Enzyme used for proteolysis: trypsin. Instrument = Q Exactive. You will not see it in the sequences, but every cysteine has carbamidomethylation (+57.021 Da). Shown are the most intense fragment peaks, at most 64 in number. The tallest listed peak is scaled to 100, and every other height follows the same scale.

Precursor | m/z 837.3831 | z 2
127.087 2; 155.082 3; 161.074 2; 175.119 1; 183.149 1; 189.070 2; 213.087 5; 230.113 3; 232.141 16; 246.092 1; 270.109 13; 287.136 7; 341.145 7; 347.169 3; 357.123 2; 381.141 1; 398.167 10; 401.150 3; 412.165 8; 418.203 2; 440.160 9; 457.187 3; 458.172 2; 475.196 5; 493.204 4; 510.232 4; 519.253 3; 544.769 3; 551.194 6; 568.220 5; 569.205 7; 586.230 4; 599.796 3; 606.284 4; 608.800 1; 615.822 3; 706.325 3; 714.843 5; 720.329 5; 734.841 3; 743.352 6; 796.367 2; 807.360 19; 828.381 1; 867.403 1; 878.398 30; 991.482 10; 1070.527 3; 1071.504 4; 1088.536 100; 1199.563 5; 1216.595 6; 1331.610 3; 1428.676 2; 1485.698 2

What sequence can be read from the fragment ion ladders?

Precursor m/z 837.3831 at 2+ works out to 1672.752 Da neutral mass.

y series, C-terminal end first, starting from the mass of water plus a proton (19.018):
y1 175.119: +156.101 = R
y2 232.141: +57.022 = G
y3 347.169: +115.028 = D
y4 418.203: +71.034 = A
y5 519.253: +101.050 = T
y6 606.284: +87.031 = S
y7 720.329: +114.045 = N
y8 807.360: +87.031 = S
y9 878.398: +71.038 = A
y10 991.482: +113.084 = L/I
y11 1088.536: +97.054 = P
y12 1216.595: +128.059 = Q
y13 1331.610: +115.015 = D
y14 1428.676: +97.066 = P
y15 1485.698: +57.022 = G
The gap from the last y ion to the whole peptide (MH+) is 188.06, which corresponds to a mass that would fit G + M, or S + T

From a start of one proton (1.007), the b ions read from the N-terminal end:
b2 189.070: +188.063 = a mass that would fit G + M, or S + T
b3 246.092: +57.022 = G
b5 458.172: +212.080 = a mass that would fit D + P
b6 586.230: +128.058 = Q
b8 796.367: +210.137 = a mass that would fit L/I + P
b9 867.403: +71.036 = A

Sequence with mass gaps: [gap 188.063]GPDQPLASNSTADGR. L = Leu or Ile.

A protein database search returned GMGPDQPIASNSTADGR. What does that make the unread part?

188.063 Da is GM, whose residues add up to 188.062.
The whole peptide comes to 1672.747 Da, against 1672.752 measured.

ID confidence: confident
Fragment annotation:
175.119 → y1 +R
232.141 → y2 +G
347.169 → y3 +D
418.203 → y4 +A
519.253 → y5 +T
606.284 → y6 +S
720.329 → y7 +N
807.360 → y8 +S
878.398 → y9 +A
991.482 → y10 +I
1088.536 → y11 +P
544.769 → y11++
1216.595 → y12 +Q
608.800 → y12++
1331.610 → y13 +D
1428.676 → y14 +P
714.843 → y14++
1485.698 → y15 +G
743.352 → y15++
189.070 → b2 +GM
246.092 → b3 +G
458.172 → b5 +PD
586.230 → b6 +Q
796.367 → b8 +PI
867.403 → b9 +A
1070.527 → y11-H2O
1071.504 → y11-NH3
1199.563 → y12-NH3
599.796 → y12-H2O++
706.325 → y14-NH3++
734.841 → y15-NH3++
440.160 → b5-H2O
568.220 → b6-H2O
569.205 → b6-NH3
161.074 → a2
828.381 → parent-H2O++
127.087 → int. GP-CO
155.082 → int. GP
213.087 → int. PD
270.109 → int. GPD
341.145 → int. PDQ
398.167 → int. GPDQ
401.150 → int. MGPD